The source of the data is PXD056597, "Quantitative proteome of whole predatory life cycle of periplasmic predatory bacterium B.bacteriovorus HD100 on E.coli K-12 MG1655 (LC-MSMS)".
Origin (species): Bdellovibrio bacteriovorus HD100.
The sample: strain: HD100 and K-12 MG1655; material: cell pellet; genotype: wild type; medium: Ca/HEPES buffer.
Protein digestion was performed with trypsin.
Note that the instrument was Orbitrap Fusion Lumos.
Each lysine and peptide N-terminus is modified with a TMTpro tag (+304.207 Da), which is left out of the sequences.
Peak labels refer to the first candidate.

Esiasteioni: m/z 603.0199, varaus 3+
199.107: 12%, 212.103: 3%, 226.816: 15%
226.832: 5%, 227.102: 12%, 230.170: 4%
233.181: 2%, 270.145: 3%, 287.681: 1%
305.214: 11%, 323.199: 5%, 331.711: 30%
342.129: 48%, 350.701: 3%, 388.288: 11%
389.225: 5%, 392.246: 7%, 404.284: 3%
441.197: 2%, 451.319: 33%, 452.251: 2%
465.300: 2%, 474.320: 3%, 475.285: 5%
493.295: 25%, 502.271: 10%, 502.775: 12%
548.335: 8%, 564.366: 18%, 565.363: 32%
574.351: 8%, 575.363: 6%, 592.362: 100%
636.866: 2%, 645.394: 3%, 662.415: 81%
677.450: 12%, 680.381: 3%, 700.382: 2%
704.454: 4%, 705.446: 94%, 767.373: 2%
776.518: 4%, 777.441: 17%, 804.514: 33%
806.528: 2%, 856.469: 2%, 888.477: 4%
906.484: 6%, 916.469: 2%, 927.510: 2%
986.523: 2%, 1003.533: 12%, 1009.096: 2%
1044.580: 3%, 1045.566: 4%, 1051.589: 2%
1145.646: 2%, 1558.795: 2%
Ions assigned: y1 +K 451.319, y2 +N 565.363, y3 +P 662.415, y3^2 331.711, y4 +D 777.441, y4^2 389.225, y5 +E 906.484, y6 +P 1003.533, y6^2 502.271, b1 +S 392.246, b2 +T 493.295, b3 +V 592.362, b4 +I 705.446, b5 +V 804.514, b8 +PED 1145.646, y2-17 548.335, y3-17 645.394, y3-17^2 323.199, y5-18 888.477, b2-18 475.285, b3-18 574.351, a2 465.300, a3 564.366, a4 677.450, a5 776.518, internal PE-28 199.107, internal PN 212.103, internal PE 227.102, internal PED 342.129, internal VPED 441.197, tag ion 305.214, y6^2 isotope 502.775
Proposed peptides:
#1 STVIVPEDPNK [99%]
Modifications: only the fixed ones
Matched intensity: 87%
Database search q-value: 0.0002
Precursor neutral mass: 1806.038 Da
Order taken from the database: none